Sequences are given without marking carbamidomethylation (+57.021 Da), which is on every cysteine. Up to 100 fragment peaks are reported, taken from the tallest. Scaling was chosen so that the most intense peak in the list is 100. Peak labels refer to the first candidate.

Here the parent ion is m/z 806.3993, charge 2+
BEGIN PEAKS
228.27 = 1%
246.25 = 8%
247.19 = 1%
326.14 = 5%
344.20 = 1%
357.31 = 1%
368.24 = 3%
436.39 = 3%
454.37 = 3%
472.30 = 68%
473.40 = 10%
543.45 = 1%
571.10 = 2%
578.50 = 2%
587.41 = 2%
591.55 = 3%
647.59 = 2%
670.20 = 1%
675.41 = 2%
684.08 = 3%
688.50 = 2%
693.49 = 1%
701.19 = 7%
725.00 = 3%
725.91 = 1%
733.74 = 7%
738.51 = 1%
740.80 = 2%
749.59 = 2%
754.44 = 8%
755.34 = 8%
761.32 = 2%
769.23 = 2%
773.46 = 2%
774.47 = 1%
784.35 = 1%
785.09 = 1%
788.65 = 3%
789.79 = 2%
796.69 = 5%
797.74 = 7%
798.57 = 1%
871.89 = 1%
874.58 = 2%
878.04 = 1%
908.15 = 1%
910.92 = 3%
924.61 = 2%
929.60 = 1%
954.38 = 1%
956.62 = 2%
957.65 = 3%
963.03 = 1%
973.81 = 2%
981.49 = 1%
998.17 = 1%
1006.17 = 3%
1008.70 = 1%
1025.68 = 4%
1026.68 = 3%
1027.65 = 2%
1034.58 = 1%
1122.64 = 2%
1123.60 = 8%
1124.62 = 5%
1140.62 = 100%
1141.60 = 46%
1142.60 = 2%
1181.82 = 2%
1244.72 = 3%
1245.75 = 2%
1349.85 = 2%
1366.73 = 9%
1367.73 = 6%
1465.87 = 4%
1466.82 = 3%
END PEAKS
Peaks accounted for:
246.25 y2 +VK
472.30 y4 +PE
587.41 y5 +D
688.50 y6 +T
1244.72 y10
701.19 y11++ +R
368.24 b3 +NPR
1025.68 b8
1140.62 b9 +D
1366.73 b11 +PE
1465.87 b12 +V
454.37 y4-H2O
1122.64 b9-H2O
1123.60 b9-NH3
473.40 y4 M+1
1026.68 b8 M+1
1124.62 b9-NH3 M+1
1141.60 b9 M+1
1245.75 y10 M+1
1367.73 b11 M+1
1466.82 b12 M+1
Shortlist: {"NPRPLCWTDPEVK": "99%"}
Modified residues: only the fixed ones | Formula: C71H110N20O21S | Error: -2.1 ppm | Bonds covered: 7 of 12 | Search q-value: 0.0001 | Protein match: 50S ribosomal protein L13, putative (Tb04.5E12.380, Q580D5) | Taxon: Trypanosoma brucei

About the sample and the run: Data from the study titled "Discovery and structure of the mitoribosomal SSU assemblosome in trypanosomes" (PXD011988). The analysed material came from Trypanosoma brucei brucei TREU927. Protein cleavage by trypsin. Instrument used: LTQ Orbitrap Elite. Fragment masses are of low resolution, good to about 0.5 m/z.